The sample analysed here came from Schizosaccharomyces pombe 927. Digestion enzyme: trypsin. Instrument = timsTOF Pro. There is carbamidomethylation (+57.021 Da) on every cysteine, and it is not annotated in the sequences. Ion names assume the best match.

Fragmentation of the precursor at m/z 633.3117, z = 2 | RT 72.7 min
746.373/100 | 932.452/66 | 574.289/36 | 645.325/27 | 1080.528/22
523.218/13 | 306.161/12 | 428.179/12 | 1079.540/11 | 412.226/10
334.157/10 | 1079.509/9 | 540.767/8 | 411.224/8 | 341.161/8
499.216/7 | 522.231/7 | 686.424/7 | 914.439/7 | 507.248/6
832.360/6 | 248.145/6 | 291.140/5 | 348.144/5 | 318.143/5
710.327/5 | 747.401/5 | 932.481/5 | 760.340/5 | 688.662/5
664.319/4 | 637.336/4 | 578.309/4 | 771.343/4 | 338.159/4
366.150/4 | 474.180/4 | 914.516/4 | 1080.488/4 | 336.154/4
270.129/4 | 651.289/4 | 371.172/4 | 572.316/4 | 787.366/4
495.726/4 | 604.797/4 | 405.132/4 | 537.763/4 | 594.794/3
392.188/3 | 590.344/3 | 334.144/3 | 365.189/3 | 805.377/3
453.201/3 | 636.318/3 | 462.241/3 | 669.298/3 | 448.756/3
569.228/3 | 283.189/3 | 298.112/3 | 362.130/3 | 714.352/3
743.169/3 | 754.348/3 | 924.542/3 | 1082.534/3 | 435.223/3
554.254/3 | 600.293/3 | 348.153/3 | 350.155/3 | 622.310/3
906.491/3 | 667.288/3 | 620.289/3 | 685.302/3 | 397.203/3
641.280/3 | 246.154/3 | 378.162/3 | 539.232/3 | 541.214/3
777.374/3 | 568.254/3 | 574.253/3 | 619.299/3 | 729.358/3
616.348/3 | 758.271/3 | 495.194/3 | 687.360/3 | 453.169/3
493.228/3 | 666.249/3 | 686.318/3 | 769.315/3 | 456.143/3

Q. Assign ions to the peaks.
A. 411.224 y3 +YTK, 574.289 y4 +Y, 645.325 y5 +A, 746.373 y6 +T, 932.452 y7 +W, 914.439 y7-H2O, 318.143 TAY-H2O internal, 336.154 TAY internal, 428.179 YYT internal, 499.216 TAYY internal

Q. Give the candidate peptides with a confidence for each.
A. SVFWTAYYTK (0.99)

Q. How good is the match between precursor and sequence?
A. Error in ppm: -3.1 (calculated m/z 633.3137).